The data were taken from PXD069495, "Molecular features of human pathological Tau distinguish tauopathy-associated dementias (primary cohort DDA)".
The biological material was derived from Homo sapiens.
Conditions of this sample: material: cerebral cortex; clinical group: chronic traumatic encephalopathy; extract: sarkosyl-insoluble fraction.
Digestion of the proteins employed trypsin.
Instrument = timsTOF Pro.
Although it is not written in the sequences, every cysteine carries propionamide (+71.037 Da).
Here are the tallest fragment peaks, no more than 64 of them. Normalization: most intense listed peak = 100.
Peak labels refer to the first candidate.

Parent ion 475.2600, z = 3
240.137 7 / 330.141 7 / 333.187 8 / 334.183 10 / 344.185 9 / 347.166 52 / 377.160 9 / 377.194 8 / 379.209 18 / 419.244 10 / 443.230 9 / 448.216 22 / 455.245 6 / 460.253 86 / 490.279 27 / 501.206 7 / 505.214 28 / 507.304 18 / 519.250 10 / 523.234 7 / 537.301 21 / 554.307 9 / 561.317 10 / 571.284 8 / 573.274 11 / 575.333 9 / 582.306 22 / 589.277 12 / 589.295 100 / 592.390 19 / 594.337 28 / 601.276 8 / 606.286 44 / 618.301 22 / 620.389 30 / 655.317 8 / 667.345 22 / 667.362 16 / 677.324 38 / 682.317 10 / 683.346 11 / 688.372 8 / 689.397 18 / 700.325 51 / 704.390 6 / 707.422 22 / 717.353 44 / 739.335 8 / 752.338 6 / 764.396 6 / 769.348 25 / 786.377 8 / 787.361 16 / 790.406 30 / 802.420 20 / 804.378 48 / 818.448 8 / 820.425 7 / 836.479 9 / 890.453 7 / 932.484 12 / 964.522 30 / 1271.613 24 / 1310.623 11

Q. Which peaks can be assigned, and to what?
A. 347.17: y3 +GDR, 460.25: y4 +I, 589.30: y5 +E, 717.35: y6 +Q, 804.38: y7 +S, 507.30: b4, 620.39: b5 +I, 707.42: b6 +S, 964.52: b8 +QE, 330.14: y3-NH3, 443.23: y4-NH3, 571.28: y5-H2O, 700.33: y6-NH3, 786.38: y7-H2O, 787.36: y7-NH3, 490.28: b4-NH3, 818.45: b7-NH3, 592.39: a5, 379.21: int HLQ

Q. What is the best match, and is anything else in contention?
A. KHLQISQEIGDR
Assignment confidence: 99%
Runners-up: -